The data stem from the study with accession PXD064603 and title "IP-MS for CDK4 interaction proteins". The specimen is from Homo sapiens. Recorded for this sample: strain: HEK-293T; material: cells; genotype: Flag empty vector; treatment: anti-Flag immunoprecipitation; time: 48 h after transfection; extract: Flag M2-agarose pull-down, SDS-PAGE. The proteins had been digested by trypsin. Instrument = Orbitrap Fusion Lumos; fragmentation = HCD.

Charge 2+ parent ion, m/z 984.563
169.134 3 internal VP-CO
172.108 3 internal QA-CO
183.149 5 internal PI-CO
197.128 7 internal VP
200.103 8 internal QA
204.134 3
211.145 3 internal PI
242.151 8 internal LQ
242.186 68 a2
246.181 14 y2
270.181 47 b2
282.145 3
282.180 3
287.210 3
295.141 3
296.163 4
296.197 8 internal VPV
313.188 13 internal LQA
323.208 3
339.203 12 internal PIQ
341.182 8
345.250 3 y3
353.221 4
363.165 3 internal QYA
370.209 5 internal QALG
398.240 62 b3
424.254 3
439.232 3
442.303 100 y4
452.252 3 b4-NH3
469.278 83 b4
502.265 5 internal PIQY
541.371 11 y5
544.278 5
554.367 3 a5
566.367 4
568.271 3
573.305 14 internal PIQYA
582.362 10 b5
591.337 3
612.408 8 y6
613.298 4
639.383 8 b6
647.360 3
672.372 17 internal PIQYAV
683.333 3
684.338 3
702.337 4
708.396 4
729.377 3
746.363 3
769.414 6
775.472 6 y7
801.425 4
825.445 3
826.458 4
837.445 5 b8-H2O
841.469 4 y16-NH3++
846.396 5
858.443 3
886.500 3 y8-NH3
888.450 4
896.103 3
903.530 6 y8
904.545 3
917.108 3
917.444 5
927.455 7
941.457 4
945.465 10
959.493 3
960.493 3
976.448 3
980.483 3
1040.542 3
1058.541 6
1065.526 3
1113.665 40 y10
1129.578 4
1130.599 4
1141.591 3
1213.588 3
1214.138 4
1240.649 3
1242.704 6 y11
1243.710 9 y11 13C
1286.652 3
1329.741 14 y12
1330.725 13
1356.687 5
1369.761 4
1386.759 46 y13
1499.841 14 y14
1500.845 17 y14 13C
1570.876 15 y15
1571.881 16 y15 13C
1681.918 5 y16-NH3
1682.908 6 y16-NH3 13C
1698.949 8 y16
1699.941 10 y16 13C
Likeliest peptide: (+57.02)-VLQALGSEPIQYAVPVVK
Probability correct: 70%
Neutral mass: 1967.111 Da